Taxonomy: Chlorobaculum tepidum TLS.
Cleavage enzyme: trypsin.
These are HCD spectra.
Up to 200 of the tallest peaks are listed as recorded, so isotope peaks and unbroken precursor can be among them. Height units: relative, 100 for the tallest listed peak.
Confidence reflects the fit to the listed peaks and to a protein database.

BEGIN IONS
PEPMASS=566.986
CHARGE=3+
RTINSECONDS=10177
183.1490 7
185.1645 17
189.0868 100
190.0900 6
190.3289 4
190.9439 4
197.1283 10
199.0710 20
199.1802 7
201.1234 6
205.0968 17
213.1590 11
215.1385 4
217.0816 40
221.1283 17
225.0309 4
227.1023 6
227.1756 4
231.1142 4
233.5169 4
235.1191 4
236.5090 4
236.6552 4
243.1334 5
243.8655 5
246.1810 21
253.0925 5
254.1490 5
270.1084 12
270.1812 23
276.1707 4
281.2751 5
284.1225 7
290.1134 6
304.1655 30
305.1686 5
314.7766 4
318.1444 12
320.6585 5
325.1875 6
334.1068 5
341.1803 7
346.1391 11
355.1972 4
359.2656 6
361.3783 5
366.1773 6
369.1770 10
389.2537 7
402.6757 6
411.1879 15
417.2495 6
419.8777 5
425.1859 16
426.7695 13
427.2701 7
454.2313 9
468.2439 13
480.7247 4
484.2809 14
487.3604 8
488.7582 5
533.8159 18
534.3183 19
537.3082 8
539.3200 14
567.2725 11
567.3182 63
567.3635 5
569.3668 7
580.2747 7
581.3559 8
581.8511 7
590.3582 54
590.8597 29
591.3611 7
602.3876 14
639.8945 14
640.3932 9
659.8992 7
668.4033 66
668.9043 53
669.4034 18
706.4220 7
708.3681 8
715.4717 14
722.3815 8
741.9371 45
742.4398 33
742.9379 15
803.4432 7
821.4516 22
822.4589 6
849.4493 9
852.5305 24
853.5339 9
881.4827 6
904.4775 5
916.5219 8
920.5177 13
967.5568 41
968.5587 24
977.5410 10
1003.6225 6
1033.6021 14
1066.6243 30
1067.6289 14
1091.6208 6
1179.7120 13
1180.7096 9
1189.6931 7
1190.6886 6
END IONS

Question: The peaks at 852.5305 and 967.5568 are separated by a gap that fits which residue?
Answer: The gap is 115.0263, which matches aspartate (D), residue mass 115.0269.

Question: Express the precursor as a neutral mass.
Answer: First m/z − 1.00728, then × 3: 1697.936 Da.

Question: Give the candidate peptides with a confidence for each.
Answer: DTFGVLVDHLDKLVK [firm]

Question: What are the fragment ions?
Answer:
185.1645 → internal-VL-CO
189.0868 → a2
190.0900 → a2 iso1
199.0710 → b2-H2O
205.0968 → internal-FG
213.1590 → internal-VL
217.0816 → b2
246.1810 → y2
253.0925 → internal-DH
270.1812 → internal-GVL
304.1655 → internal-FGV
305.1686 → internal-FGV iso1
346.1391 → b3-H2O
359.2656 → y3
366.1773 → internal-DHL
417.2495 → internal-FGVL
426.7695 → y7++
427.2701 → y7++ iso1
484.2809 → y8++
487.3604 → y4
533.8159 → y9++
534.3183 → y9++ iso1
581.3559 → y10-H2O++
590.3582 → y10++
590.8597 → y10++ iso1
591.3611 → y10++ iso2
602.3876 → y5
639.8945 → y11++
640.3932 → y11++ iso1
668.4033 → y12++
668.9043 → y12++ iso1
669.4034 → y12++ iso2
715.4717 → y6
741.9371 → y13++
742.4398 → y13++ iso1
742.9379 → y13++ iso2
852.5305 → y7
853.5339 → y7 iso1
967.5568 → y8
968.5587 → y8 iso1
1066.6243 → y9
1067.6289 → y9 iso1
1179.7120 → y10
1180.7096 → y10 iso1

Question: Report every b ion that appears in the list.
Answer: b2.

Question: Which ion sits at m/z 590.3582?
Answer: The identity of the m/z 590.3582 peak is y10++: the last 10 residues (LVDHLDKLVK), charge 2+.

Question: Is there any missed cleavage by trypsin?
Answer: 1, namely after K12.